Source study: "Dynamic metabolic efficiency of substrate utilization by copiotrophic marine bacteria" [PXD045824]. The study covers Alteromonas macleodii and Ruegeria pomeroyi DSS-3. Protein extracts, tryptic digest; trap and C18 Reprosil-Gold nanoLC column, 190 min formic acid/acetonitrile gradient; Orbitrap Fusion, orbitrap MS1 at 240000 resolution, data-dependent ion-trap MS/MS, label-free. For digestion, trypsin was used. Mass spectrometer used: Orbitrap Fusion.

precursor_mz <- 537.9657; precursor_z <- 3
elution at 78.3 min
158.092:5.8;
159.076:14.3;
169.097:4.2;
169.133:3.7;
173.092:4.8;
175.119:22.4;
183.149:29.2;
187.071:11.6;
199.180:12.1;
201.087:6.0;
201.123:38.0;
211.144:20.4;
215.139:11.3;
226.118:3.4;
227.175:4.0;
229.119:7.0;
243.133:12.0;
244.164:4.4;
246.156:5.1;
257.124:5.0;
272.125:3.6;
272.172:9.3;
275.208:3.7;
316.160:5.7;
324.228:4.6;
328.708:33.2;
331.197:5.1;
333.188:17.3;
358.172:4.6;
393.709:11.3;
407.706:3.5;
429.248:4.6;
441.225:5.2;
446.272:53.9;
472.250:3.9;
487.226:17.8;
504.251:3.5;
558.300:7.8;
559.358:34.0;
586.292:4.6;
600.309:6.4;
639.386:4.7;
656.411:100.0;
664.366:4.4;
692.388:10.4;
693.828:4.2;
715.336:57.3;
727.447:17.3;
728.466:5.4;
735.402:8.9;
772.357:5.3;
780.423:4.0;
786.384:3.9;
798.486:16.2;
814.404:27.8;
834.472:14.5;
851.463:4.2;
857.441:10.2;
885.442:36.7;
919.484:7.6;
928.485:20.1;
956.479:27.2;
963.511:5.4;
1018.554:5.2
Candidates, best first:
- DISRQDVAAPLLSAR, 99%
Modified residues: none
Molecular formula: C68H118N22O23
Monoisotopic mass: 1610.8740 Da
Mass error: +0.8 ppm
Bond coverage: 12 of 14
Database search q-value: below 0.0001
Protein's organism: Ruegeria pomeroyi
Precursor neutral mass: 1610.875 Da
Order not fixed by the main ion series: D1-I2, S3-R4
What each peak is: 158.092 y1-NH3, 159.076 internal SA, 169.097 internal AP, 175.119 y1, 183.149 internal PL-CO, 199.180 internal LL-CO, 201.123 a2, 211.144 internal PL, 227.175 internal LL, 229.119 b2, 246.156 y2, 316.160 y3-NH3, 324.228 internal PLL, 328.708 y6^2, 333.188 y3, 358.172 b6^2, 407.706 b7^2, 429.248 y4-NH3, 446.272 y4, 472.250 b4, 487.226 internal SRQD, 559.358 y5, 600.309 b5, 639.386 y6-NH3, 656.411 y6, 692.388 y13^2, 715.336 b6, 727.447 y7, 798.486 y8, 814.404 b7, 857.441 a8, 885.442 b8, 928.485 a9, 956.479 b9
Further peaks fit a co-eluting peptide: IEVASFVSPK, charge 2, m/z 538.80; its peaks: 243.133 b2, 244.164 y2, 331.197 y3, 664.366 y6, 735.402 y7, 834.472 y8, 963.511 y9